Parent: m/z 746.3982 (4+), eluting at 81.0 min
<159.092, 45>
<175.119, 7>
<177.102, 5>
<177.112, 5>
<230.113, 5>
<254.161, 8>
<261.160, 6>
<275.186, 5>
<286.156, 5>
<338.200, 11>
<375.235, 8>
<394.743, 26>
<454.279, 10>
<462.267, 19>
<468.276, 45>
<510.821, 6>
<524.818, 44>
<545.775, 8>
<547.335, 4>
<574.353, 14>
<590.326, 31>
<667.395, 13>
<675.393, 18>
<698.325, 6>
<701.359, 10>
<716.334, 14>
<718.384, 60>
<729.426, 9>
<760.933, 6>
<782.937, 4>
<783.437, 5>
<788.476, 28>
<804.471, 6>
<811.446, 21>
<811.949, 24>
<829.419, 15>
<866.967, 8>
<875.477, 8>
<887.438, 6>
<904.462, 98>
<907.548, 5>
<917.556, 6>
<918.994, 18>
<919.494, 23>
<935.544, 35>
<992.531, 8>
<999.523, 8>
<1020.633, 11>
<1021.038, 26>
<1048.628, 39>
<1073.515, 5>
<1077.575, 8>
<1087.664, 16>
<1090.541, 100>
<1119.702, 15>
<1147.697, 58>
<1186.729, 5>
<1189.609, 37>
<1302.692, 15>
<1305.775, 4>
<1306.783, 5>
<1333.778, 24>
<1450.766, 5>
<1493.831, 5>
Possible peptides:
1) TQGPFQGLLGFSQGAC(+57.02)FVGLIC(+57.02)GLAKKK: 99%
Chemical formula: C135H216N36O36S2; Calculated mass: 2981.5619 Da; Matched intensity: 21%; Bond coverage: 14 of 27; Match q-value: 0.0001; Species: Drosophila melanogaster; Neutral mass: 2981.564 Da; Residues whose order the peaks leave open: T1-Q2, G3-G7, C16-F17, G19-L20, C22-K28
Ions assigned:
804.47  y7
917.56  y8 +I
1087.66  y10 +GL
1186.73  y11 +V
1493.83  y13 +C(+57.02)F
782.94  y14²⁺ +A
811.45  y15²⁺ +G
875.48  y16²⁺ +Q
918.99  y17²⁺ +S
992.53  y18²⁺ +F
1021.04  y19²⁺ +G
1077.58  y20²⁺ +L
230.11  b2 +TQ
716.33  b7
829.42  b8 +L
999.52  b10 +LG
866.97  y16-NH3²⁺
698.33  b7-H2O
783.44  y14²⁺ iso1
811.95  y15²⁺ iso1
919.49  y17²⁺ iso1

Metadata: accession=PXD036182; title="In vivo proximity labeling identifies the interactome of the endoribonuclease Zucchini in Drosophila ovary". The sample analysed here came from Drosophila melanogaster. Conditions of this sample: material: ovary; genotype: transgenic Zucchini-TurboID; treatment: bait: Zucchini-TurboID; extract: streptavidin-enriched biotinylated peptides. Enzyme used for proteolysis: trypsin. Acquisition: HCD on Orbitrap Eclipse.